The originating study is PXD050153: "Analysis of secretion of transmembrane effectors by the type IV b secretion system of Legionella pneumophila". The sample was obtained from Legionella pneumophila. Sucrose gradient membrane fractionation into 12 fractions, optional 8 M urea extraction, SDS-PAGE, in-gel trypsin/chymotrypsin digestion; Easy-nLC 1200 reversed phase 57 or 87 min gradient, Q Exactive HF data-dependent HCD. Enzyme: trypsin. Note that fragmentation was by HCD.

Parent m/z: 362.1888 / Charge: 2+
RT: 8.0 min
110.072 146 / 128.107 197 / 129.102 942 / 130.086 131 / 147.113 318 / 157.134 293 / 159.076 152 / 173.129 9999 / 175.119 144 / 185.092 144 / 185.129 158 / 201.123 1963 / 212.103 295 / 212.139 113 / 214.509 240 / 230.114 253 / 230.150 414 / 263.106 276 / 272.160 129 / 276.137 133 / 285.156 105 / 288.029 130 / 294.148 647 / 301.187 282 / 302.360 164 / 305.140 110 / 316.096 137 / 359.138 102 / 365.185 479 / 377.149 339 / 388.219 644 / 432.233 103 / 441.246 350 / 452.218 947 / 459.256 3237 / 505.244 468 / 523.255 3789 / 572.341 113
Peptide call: SLASAM[+15.9949]K
Est. probability: 99%
Error: -0.3 ppm; Cleavages seen: 5 of 6; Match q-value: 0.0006; Measured neutral mass: 722.363 Da; Residues the ladder does not order: S1-L2
Matched peaks: 129.102 -> y1-H2O | 130.086 -> y1-NH3 | 147.113 -> y1 | 157.134 -> int(LA-CO) | 159.076 -> int(AS) | 173.129 -> a2 | 185.129 -> int(LA) | 201.123 -> b2 | 212.103 -> int(ASA-H2O) | 230.114 -> int(ASA) | 230.150 -> y2-CH4SO | 272.160 -> b3 | 276.137 -> y2-H2O | 294.148 -> y2 | 301.187 -> y3-CH4SO | 365.185 -> y3 | 377.149 -> int(ASAM[+15.9949]) | 388.219 -> y4-CH4SO | 452.218 -> y4 | 459.256 -> y5-CH4SO | 505.244 -> y5-H2O | 523.255 -> y5 | 572.341 -> y6-CH4SO